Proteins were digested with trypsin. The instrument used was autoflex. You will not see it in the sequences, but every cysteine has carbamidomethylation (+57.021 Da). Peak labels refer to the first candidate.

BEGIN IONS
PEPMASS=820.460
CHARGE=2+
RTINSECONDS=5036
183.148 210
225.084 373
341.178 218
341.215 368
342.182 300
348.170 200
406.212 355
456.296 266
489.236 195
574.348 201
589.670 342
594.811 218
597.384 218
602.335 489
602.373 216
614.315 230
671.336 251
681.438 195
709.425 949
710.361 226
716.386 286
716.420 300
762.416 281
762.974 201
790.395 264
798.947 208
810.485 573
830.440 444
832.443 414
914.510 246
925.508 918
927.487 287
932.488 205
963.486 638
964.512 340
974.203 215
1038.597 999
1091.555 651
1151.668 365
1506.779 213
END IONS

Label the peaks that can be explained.
y4+ (456.296) | y7+ +PGV (709.425) | y8+ +T (810.485) | y9+ +D (925.508) | y10+ +L (1038.597) | y11+ +L (1151.668) | b3+ +PLM (342.182) | b5+ +FL (602.335) | b7+ +LD (830.440) | a2+ (183.148) | int. GVLA (341.215)

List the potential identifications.
- PLMFLLDTPGVLAPR (confidence 0.99)